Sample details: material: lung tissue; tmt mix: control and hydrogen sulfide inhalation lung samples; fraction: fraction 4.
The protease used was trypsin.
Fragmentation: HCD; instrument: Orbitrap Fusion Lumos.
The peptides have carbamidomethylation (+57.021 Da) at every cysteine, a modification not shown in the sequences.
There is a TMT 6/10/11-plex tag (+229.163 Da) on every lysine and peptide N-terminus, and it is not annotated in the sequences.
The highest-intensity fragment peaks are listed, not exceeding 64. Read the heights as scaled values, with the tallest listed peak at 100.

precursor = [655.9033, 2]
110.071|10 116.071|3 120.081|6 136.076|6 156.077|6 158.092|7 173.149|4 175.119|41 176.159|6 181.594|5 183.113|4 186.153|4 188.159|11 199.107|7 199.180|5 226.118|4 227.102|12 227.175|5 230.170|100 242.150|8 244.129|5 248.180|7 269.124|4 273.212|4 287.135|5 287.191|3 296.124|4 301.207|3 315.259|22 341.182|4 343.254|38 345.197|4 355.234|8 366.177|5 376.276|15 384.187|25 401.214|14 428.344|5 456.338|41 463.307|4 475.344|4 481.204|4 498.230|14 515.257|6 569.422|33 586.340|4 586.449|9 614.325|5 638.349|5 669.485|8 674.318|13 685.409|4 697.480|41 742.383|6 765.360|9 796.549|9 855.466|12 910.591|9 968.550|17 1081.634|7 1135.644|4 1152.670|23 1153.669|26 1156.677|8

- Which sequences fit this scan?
  * LLLQVNPER (confidence 99%)

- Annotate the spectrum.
  m/z 158.092: y(1)-NH3
m/z 175.119: y(1)
m/z 199.107: internal PE-CO
m/z 199.180: internal LL-CO
m/z 227.102: internal PE
m/z 227.175: internal LL
m/z 230.170: cleaved tag
m/z 242.150: internal LQ
m/z 287.135: y(2)-NH3
m/z 315.259: a(1)
m/z 343.254: b(1)
m/z 355.234: internal LLQ
m/z 384.187: y(3)-NH3
m/z 401.214: y(3)
m/z 428.344: a(2)
m/z 456.338: b(2)
m/z 498.230: y(4)-NH3
m/z 515.257: y(4)
m/z 569.422: b(3)
m/z 614.325: y(5)
m/z 669.485: a(4)
m/z 697.480: b(4)
m/z 742.383: y(6)
m/z 796.549: b(5)
m/z 855.466: y(7)
m/z 910.591: b(6)
m/z 968.550: y(8)

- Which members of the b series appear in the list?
  b1, b2, b3, b4, b5 and b6.

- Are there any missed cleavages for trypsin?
  No missed sites.